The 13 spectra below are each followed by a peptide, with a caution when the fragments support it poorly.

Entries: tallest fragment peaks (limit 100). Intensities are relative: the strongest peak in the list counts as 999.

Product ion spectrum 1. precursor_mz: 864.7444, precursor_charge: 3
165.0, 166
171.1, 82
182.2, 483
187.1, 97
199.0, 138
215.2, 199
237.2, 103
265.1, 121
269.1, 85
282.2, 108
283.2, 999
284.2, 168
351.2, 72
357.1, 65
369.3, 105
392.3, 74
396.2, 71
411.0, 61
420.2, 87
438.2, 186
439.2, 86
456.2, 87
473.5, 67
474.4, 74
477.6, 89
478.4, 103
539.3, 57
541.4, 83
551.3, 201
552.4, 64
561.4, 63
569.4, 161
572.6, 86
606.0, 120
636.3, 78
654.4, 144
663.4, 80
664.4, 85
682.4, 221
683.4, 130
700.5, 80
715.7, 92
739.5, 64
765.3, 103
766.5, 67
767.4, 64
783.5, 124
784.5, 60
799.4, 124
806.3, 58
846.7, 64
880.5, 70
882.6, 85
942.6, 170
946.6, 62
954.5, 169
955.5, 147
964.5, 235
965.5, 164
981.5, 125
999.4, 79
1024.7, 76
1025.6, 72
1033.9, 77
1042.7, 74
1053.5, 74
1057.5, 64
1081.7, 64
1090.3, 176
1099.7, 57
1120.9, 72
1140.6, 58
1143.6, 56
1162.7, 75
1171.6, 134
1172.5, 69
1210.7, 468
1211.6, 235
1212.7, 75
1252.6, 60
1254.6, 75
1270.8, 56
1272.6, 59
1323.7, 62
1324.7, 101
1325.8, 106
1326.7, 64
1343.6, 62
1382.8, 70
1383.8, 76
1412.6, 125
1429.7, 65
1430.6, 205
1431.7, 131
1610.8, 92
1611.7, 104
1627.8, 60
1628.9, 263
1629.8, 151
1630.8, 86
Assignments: y1 (182.2) | y2-H2O (265.1) | y2 (283.2) | y3 (396.2) | b14-H2O++ (663.4) | y6 (683.4) | b15++ (715.7) | b8 (799.4) | y9 (964.5) | y9 isotope (965.5) | b22++ (1042.7) | y11 (1162.7) | b12 (1171.6) | b12 isotope (1172.5) | b13-H2O (1254.6) | b13 (1272.6) | b14 (1343.6) | b15 (1430.6) | b15 isotope (1431.7) | b17-H2O (1610.8) | b17-NH3 (1611.7) | b17 (1628.9) | b17 isotope (1629.8)
Possible identities:
  SN(+0.98)SSGN(+0.98)LHMAGLTASPTPPSSSIITY (prob. 95%)

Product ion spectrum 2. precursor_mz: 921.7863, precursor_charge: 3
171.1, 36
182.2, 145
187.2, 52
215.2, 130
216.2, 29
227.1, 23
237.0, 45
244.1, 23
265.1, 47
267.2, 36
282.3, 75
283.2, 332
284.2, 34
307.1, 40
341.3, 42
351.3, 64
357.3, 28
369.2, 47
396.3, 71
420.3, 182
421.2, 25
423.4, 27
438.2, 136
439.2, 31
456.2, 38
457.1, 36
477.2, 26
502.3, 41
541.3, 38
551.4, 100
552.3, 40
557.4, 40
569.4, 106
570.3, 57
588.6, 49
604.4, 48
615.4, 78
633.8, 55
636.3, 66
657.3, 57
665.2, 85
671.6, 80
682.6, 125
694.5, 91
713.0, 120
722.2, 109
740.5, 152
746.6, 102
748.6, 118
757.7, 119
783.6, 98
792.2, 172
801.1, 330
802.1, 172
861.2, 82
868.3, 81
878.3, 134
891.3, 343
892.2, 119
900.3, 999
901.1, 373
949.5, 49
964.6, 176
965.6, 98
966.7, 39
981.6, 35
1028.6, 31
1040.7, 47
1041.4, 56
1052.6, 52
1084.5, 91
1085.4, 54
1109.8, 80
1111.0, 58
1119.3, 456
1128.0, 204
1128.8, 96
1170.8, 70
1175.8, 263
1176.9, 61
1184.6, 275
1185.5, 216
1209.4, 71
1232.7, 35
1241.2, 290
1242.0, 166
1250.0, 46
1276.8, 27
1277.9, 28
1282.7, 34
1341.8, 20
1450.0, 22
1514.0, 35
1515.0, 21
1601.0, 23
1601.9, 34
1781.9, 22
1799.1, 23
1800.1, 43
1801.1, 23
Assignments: y1 (182.2) | b2-NH3 (227.1) | b2 (244.1) | y2-H2O (265.1) | b5++ (267.2) | y2 (283.2) | b3-H2O (341.3) | y3 (396.3) | b10++ (551.4) | b12++ (615.4) | b21+++ (694.5) | b14++ (722.2) | b15++ (757.7) | b16++ (801.1) | b18++ (900.3) | y9 (964.6) | y9 isotope (965.6) | b22++ or b10-NH3 (1084.5) | b23-H2O++ (1119.3) | b23++ (1128.0) | b24-H2O++ (1175.8) | b24++ (1184.6) | b25++ (1241.2) | b16 (1601.9) | b18-H2O (1781.9) | b18 (1800.1) | b18 isotope (1801.1)
Possible identities:
  RSN(+0.98)SSGNLHM(+15.99)AGLTASPTPPSSSIITY (prob. 60%)
  RSNSSGN(+0.98)LHM(+15.99)AGLTASPTPPSSSIITY (prob. 30%)

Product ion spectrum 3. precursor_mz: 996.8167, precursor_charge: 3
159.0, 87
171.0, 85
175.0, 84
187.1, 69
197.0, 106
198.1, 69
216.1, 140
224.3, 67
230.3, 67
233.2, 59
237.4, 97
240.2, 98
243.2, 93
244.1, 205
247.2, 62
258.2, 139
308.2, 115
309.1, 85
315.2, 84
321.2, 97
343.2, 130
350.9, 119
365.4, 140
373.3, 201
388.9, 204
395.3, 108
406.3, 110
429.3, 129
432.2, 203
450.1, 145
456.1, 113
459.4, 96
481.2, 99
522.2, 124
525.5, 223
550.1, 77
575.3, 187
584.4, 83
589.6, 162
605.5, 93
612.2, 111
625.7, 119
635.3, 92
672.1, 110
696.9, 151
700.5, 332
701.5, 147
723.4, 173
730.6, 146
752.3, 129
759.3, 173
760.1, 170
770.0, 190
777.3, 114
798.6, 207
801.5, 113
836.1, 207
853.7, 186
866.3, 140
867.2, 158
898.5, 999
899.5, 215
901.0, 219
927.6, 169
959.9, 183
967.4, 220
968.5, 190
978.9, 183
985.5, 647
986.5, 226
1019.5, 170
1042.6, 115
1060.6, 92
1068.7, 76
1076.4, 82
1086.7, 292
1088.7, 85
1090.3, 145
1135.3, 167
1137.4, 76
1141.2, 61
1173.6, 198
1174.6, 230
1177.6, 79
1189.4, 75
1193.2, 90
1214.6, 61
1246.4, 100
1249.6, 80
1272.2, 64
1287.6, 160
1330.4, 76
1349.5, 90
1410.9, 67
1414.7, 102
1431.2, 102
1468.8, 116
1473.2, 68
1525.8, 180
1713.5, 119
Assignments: immonium W (159.0) | y1 (175.0) | b2 (187.1) | y5++ (230.3) | b3 (315.2) | y8++ (350.9) | y5 (459.4) | y8 (700.5) | y8 isotope (701.5) | y9 (801.5) | y10 (898.5) | y10 isotope (899.5) | y11 (985.5) | y11 isotope (986.5) | b11 (1019.5) | y12 (1086.7) | y13 (1173.6) | b24++ (1193.2) | y15 (1414.7)
Possible identities:
  SVQSSSGSLEGPPSWSQLSTSPTPGSAAAAR as its M+1 isotope (prob. 99%)

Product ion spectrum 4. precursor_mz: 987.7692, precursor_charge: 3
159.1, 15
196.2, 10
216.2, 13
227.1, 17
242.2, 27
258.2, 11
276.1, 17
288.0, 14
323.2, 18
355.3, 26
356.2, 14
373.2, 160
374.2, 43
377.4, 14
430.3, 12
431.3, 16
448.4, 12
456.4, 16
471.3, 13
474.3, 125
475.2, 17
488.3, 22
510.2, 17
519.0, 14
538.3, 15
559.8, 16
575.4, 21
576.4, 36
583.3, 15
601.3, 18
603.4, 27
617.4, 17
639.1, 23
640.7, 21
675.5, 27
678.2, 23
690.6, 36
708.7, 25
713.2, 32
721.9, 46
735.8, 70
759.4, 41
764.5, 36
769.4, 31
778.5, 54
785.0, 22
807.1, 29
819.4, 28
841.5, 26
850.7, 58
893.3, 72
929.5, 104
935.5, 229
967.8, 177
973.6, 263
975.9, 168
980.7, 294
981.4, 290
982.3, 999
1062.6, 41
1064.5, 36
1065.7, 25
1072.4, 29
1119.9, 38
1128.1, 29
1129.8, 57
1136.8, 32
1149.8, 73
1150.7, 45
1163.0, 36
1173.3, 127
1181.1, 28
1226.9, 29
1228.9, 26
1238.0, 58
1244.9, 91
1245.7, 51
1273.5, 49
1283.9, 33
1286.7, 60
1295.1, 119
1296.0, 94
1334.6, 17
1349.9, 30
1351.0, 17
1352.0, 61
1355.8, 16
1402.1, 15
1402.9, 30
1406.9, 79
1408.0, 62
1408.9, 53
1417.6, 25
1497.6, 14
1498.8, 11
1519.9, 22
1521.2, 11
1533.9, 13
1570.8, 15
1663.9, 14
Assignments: none
Possible identities: none found

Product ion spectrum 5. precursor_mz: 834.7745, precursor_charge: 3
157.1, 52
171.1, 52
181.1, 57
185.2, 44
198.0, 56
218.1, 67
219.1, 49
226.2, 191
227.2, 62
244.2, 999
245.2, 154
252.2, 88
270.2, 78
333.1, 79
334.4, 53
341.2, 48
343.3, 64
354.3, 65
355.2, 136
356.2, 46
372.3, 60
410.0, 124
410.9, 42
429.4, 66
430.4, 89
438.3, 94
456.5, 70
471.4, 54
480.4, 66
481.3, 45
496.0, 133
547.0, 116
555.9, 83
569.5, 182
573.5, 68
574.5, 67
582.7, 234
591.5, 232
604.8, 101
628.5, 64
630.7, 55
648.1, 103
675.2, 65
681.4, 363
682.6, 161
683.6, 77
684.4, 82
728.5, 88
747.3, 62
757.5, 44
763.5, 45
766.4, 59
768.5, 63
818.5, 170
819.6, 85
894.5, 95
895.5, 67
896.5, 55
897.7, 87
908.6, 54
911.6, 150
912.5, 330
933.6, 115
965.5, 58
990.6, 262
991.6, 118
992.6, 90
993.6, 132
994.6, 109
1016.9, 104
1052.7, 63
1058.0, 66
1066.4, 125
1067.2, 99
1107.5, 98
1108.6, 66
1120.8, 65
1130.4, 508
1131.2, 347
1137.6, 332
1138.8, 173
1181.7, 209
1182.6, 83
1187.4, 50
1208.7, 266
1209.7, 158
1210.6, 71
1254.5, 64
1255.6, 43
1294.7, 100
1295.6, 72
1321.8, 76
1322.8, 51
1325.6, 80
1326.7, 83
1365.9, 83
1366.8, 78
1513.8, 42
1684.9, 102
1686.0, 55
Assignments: b2-H2O (157.1) | y2-H2O (226.2) | y2 (244.2) | y6++ (341.2) | y3-H2O (354.3) | y3-NH3 (355.2) | y3-NH3 isotope (356.2) | y3 (372.3) | y7++ (410.0) | b4 (430.4) | y4 (471.4) | y9++ (496.0) | b11++ (555.9) | y10++ (569.5) | b12++ (591.5) | y11++ (604.8) | b13++ (648.1) | y6 (681.4) | y6 isotope (682.6) | b7 (728.5) | y7 (818.5) | y7 isotope (819.6) | b9-H2O (894.5) | b18++ (911.6) | b9 (912.5) | y8 (933.6) | y9 (990.6) | y9 isotope (991.6) | b20++ (1016.9) | b21++ (1066.4) | b22++ (1130.4) | y10 (1137.6) | y10 isotope (1138.8) | b12 (1181.7) | b12 isotope (1182.6) | y11 (1208.7) | y11 isotope (1209.7) | b13 (1294.7) | b13 isotope (1295.6) | y12 (1321.8) | y12 isotope (1322.8) | b14 (1365.9) | b14 isotope (1366.8) | b17 (1684.9) | b17 isotope (1686.0)
Possible identities:
  SSVRPNSPSPTALAFGDHPIVQPK (prob. 99%)

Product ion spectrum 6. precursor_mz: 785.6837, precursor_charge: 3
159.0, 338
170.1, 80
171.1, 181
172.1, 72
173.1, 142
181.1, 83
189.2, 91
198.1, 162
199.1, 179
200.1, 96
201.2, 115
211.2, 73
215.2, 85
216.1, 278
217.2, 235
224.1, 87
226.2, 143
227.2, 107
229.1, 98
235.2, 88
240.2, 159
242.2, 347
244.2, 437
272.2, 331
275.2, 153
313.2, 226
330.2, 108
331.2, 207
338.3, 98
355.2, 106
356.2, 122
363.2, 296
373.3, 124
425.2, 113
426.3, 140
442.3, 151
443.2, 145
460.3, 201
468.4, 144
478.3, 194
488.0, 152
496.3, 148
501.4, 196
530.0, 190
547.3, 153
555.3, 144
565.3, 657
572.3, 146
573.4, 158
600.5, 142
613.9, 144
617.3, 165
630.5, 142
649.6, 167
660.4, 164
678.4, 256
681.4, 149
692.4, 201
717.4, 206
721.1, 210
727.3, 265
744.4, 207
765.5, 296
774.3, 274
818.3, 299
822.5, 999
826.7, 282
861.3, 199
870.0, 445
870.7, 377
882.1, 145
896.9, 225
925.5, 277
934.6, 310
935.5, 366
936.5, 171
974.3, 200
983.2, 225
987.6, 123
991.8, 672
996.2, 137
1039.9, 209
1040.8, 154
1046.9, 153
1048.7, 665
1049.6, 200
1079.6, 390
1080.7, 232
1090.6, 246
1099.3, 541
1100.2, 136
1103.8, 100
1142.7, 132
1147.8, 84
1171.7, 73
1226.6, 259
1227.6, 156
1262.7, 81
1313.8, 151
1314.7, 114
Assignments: b2 (159.0) | y2 (235.2) | b3-H2O (242.2) | b4-H2O (356.2) | y3 (363.2) | y4-H2O or a5 (460.3) | y4 (478.3) | y5-H2O (547.3) | y5 (565.3) | y12++ (613.9) | b6 (617.3) | y6 (678.4) | y7 (765.5) | y8 (822.5) | y16++ (826.7) | y17++ (870.0) | y18++ (934.6) | y9 (935.5) | y9 isotope (936.5) | y19++ (991.8) | y20++ (1048.7) | y11 (1079.6) | y11 isotope (1080.7) | y21++ (1099.3) | y22++ (1142.7) | y12 (1226.6) | y12 isotope (1227.6) | y13 (1313.8) | y13 isotope (1314.7)
Possible identities:
  ASTNNESSNHSFGSLGSLSDKES (prob. 99%)

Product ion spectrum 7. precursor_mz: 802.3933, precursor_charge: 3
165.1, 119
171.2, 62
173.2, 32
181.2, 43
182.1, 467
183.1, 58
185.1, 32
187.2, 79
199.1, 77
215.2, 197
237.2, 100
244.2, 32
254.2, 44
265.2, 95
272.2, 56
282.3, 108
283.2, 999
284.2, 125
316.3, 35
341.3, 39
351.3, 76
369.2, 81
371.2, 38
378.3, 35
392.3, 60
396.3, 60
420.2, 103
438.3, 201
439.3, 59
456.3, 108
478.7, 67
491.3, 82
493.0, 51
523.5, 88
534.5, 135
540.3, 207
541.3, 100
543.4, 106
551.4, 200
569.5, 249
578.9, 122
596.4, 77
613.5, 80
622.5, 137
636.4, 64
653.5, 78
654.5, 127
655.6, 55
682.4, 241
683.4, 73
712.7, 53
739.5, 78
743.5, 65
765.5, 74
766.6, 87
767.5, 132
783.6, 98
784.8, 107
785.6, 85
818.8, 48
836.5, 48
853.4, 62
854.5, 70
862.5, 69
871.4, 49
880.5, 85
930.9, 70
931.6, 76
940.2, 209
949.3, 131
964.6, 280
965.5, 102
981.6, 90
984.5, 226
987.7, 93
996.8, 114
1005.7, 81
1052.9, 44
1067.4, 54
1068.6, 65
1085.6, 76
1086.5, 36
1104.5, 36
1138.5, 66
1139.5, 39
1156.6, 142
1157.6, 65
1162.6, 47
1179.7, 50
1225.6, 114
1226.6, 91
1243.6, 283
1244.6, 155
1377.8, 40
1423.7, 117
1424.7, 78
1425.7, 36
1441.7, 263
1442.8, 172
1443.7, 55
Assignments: y1 (182.1) | y2-H2O (265.2) | y2 (283.2) | y3-H2O (378.3) | y3 (396.3) | y4-H2O (491.3) | b10++ (493.0) | b11++ (543.4) | b12++ (578.9) | b13-H2O++ (613.5) | b13++ (622.5) | b7 (743.5) | b9 (871.4) | b20-H2O++ (940.2) | b20++ (949.3) | y9 (964.6) | y9 isotope (965.5) | b10 (984.5) | b21++ (1005.7) | b11-NH3 (1068.6) | b11 (1085.6) | b11 isotope (1086.5) | b12-H2O (1138.5) | b12 (1156.6) | b12 isotope (1157.6) | y11 (1162.6) | b13-H2O (1225.6) | b13-H2O isotope (1226.6) | b13 (1243.6) | b13 isotope (1244.6) | b15-H2O (1423.7) | b15 (1441.7) | b15 isotope (1442.8)
Possible identities:
  SSGNLHM(+15.99)AGLTASPTPPSSSIITY (prob. 98%)

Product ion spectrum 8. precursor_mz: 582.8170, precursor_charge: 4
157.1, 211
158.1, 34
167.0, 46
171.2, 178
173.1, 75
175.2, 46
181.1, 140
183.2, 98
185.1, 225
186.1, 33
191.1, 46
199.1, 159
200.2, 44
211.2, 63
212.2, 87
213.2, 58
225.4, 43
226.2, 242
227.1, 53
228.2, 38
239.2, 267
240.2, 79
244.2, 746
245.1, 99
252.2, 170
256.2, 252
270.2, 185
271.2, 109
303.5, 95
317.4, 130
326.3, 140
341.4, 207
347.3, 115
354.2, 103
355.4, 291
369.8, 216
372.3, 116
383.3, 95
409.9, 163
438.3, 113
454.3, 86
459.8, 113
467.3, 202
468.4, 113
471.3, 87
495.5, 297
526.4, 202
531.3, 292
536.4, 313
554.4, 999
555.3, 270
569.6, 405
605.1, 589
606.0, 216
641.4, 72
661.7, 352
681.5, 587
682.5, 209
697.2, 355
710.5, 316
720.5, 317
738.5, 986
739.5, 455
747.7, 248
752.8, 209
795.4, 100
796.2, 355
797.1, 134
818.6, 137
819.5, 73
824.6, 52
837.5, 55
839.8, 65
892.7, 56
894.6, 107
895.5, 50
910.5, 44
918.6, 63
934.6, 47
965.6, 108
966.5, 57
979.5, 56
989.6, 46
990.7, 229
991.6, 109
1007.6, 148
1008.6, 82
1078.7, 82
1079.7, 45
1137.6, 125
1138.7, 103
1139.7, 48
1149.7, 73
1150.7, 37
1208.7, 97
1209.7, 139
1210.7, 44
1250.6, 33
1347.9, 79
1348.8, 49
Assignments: y2 (244.2) | b2 (256.2) | b6++ (326.3) | y6++ (341.4) | b7++ (369.8) | y3 (372.3) | y7++ (409.9) | y4-NH3 (454.3) | b4 (467.3) | y4 (471.3) | a5 (526.4) | y15+++ (531.3) | b5-H2O (536.4) | b5 (554.4) | b5 isotope (555.3) | y10++ (569.6) | y11++ (605.1) | y12++ (661.7) | y6 (681.5) | y6 isotope (682.5) | y13++ (697.2) | a7 (710.5) | b7-H2O (720.5) | b7 (738.5) | b7 isotope (739.5) | y14++ (747.7) | y15++ (796.2) | y7 (818.6) | y7 isotope (819.5) | b16++ (824.6) | y16++ (839.8) | b9-H2O (918.6) | b10-H2O (989.6) | y9 (990.7) | y9 isotope (991.6) | b10 (1007.6) | b10 isotope (1008.6) | y10 (1137.6) | y10 isotope (1138.7) | y11 (1208.7)
Possible identities:
  VRPNSPSPTALAFGDHPIVQPK (prob. 99%)

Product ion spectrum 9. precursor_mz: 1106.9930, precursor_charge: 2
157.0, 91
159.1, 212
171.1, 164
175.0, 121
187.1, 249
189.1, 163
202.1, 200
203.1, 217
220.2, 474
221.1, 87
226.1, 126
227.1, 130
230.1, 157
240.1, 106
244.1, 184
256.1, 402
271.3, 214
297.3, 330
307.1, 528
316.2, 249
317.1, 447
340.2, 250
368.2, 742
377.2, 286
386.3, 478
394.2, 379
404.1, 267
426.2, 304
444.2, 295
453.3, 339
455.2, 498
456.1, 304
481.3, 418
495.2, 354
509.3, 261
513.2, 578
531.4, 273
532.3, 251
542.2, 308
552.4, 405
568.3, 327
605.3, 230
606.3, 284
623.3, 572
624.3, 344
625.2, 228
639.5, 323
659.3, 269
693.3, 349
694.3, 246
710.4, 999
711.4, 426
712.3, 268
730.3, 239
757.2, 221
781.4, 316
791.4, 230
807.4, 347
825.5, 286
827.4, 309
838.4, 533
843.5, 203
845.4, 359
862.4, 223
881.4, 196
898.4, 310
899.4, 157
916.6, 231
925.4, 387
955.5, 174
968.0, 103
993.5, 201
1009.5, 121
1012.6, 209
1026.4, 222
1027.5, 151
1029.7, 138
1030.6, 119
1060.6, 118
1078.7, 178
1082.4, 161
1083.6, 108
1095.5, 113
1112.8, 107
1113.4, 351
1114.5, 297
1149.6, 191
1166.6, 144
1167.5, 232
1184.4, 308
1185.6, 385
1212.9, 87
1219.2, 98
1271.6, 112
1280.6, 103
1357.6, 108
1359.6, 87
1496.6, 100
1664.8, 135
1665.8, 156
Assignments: a2 (159.1) | b2 (187.1) | y2-H2O (202.1) | y2-NH3 (203.1) | y2 (220.2) | b3-H2O (256.1) | y3 (307.1) | y4-NH3 (377.2) | y4 (394.2) | b5-H2O (444.2) | y5 (509.3) | b6-H2O (531.4) | y6 (623.3) | y7 (710.4) | y7 isotope (711.4) | y8 (781.4) | b10-H2O (827.4) | y9 (838.4) | b10 (845.4) | b11 (916.6) | y10 (925.4) | y11 (1026.4) | y11 isotope (1027.5) | b12 (1029.7) | y12-H2O (1095.5) | y12 (1113.4) | y12 isotope (1114.5) | y13-NH3 (1167.5) | y13 (1184.4) | y14-NH3 (1280.6) | y17 (1496.6) | y19 (1664.8) | y19 isotope (1665.8)
Possible identities:
  SVSTSSPAGAAIASTSGASNN(+0.98)SSSN (prob. 85%)
  SVSTSSPAGAAIASTSGASN(+0.98)NSSSN (prob. 10%)

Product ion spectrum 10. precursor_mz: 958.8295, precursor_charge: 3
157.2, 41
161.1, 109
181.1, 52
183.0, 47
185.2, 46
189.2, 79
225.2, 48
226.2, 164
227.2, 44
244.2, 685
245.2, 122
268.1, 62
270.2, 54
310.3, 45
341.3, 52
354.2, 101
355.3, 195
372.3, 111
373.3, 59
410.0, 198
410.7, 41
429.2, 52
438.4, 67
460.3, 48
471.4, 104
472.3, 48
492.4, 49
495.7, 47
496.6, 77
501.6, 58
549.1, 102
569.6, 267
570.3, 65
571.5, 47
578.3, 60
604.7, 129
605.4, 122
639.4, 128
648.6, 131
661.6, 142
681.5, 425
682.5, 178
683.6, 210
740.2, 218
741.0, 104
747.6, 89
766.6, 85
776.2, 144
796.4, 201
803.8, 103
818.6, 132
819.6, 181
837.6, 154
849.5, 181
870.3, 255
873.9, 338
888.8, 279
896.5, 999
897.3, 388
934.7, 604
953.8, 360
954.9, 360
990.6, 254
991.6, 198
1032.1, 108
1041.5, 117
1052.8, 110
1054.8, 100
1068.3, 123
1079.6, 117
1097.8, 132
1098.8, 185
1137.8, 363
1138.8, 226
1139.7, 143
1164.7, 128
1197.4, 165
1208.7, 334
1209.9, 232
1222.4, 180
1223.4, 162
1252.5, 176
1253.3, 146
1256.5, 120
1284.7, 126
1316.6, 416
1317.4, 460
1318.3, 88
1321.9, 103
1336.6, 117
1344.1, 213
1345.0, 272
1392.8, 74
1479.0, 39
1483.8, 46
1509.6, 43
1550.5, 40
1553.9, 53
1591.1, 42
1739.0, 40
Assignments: a2 (161.1) | b2 (189.2) | y2-H2O (226.2) | y2 (244.2) | y6++ (341.3) | b4-H2O or y3-NH3 (355.3) | y3 (372.3) | b4 (373.3) | y7++ (410.0) | b5 (460.3) | y4 (471.4) | y10++ (569.6) | y12++ (661.6) | y6 (681.5) | y6 isotope (682.5) | y14++ (747.6) | y7 (818.6) | y26+++ (896.5) | y9 (990.6) | y9 isotope (991.6) | b22++ (1097.8) | y10 (1137.8) | y10 isotope (1138.8) | y22++ (1164.7) | y11 (1208.7) | y11 isotope (1209.9) | b25++ (1252.5) | b13 (1284.7) | b26++ (1316.6) | y12 (1321.9) | y26++ (1344.1) | y13 (1392.8) | b16 (1553.9)
Possible identities:
  STPSSSVRPNSPSPTALAFGDHPIVQPK (prob. 99%)

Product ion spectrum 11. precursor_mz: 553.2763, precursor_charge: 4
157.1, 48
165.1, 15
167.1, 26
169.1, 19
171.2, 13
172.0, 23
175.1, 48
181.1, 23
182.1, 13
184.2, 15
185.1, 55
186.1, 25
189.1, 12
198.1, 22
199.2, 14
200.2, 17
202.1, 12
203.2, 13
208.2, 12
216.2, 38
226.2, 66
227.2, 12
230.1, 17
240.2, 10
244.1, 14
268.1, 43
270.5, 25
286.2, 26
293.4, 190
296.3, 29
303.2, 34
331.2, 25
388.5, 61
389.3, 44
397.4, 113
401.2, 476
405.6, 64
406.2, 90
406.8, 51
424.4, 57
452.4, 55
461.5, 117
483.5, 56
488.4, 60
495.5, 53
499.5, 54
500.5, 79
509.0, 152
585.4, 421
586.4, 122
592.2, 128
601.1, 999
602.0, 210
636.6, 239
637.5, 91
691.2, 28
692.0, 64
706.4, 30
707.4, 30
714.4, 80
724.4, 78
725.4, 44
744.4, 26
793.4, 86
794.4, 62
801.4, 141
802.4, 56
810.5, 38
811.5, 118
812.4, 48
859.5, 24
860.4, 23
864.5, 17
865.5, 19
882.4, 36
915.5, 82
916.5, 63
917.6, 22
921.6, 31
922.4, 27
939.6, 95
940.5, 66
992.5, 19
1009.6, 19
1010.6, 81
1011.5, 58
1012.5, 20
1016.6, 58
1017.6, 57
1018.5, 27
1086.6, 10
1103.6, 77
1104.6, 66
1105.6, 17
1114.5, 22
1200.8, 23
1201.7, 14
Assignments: y1 (175.1) | a2 (198.1) | b2 (226.2) | y2 (303.2) | y10+++ (401.2) | b4-H2O or b8++ (406.2) | b4 (424.4) | b5 (495.5) | b6-NH3 or y10-H2O++ (592.2) | y10++ (601.1) | y11++ or b18+++ (636.6) | b7-NH3 (706.4) | y13++ (744.4) | b8-NH3 (793.4) | y14++ (801.4) | b8 (810.5) | b10 (1009.6)
Possible identities:
  KPPTANNSQAPSTNSEPK(+58.01)QR (prob. 70%)

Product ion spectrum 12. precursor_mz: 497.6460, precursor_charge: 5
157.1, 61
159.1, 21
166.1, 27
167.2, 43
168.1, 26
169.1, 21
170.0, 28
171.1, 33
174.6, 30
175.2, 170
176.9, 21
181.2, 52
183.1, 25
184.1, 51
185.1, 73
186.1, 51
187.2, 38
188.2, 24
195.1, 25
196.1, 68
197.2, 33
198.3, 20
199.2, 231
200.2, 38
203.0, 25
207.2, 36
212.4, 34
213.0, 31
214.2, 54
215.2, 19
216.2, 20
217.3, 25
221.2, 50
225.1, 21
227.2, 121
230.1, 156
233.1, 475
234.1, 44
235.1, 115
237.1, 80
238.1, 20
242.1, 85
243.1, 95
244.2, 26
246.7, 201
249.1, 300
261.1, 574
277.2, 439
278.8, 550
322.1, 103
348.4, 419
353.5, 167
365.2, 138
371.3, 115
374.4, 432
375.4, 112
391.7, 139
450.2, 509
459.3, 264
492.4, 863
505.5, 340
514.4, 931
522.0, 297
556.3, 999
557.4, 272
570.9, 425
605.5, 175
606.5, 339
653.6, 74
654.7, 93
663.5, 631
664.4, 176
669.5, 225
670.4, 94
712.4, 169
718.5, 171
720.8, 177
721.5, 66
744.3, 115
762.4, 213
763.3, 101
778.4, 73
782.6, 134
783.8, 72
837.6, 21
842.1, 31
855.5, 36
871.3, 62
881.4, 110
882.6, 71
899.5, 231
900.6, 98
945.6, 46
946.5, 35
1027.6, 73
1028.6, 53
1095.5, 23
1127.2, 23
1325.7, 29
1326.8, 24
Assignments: y1 (175.2) | a2 (217.3) | b2-H2O (227.2) | y4++ (278.8) | y2 (322.1) | y6++ (391.7) | b7++ (450.2) | y3 (459.3) | b8++ (514.4) | y8++ (522.0) | y4 (556.3) | y4 isotope (557.4) | b9++ (570.9) | b15+++ (605.5) | b10++ (606.5) | b11++ or b5 (663.5) | y5 (669.5) | y5 isotope (670.4) | b6 (762.4) | b6 isotope (763.3) | y6 (782.6) | y6 isotope (783.8) | b7-H2O (881.4) | b7-H2O isotope (882.6) | b7 (899.5) | b7 isotope (900.6) | y7 (945.6) | y7 isotope (946.5) | b8 (1027.6) | b8 isotope (1028.6) | b11 (1325.7) | b11 isotope (1326.8)
Possible identities:
  EDRFDVHQLANDPYLLPHM(+15.99)R as its M+2 isotope (prob. 98%)

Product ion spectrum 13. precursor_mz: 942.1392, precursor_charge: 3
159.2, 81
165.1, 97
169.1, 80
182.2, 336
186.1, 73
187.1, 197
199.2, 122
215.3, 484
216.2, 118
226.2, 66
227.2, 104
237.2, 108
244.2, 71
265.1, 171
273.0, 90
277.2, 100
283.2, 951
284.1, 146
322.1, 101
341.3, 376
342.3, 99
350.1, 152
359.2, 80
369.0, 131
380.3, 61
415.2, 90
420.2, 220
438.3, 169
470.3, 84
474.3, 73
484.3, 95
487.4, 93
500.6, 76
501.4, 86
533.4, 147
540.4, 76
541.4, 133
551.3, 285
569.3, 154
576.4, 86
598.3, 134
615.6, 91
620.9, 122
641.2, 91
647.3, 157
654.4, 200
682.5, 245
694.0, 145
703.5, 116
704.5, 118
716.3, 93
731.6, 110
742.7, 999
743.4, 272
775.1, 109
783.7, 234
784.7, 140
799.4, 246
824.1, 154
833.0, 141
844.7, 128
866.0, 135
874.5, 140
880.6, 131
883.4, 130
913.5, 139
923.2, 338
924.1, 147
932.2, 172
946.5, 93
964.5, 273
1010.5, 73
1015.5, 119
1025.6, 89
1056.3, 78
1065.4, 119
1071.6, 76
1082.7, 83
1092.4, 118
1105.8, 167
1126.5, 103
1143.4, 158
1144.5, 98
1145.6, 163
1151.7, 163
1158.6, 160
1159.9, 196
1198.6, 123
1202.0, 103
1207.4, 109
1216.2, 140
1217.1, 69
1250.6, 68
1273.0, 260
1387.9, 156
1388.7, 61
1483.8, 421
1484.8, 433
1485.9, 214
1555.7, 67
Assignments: immonium W (159.2) | b2 (215.3) | y2-H2O (226.2) | y2 (244.2) | y3 (341.3) | y4 (470.3) | b5 (487.4) | b6-H2O (540.4) | b6-NH3 (541.4) | y5 or b7-NH3 (598.3) | y12++ (694.0) | b8 (716.3) | y13++ (742.7) | y14++ or y21+++ (799.4) | b15-H2O++ (824.1) | b15++ (833.0) | y15++ (880.6) | b10 (1065.4) | y18++ (1105.8) | y21++ (1198.6) | y13 (1483.8) | y13 isotope (1484.8)
Possible identities:
  LTSQGAGTYWYLPPEC(+57.02)FVVGKEPPK (prob. 99%)

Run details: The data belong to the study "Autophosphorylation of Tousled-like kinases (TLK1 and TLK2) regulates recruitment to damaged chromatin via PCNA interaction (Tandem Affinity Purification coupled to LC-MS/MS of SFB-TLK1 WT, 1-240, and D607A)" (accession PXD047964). Sample: Homo sapiens. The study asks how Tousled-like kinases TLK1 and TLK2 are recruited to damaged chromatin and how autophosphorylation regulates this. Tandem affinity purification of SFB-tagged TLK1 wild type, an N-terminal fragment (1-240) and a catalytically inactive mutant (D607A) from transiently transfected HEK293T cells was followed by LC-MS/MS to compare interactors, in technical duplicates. The proteins had been digested by trypsin. Instrument used: Orbitrap Fusion Lumos. Fragments were measured at unit resolution, so match them within 0.5 m/z.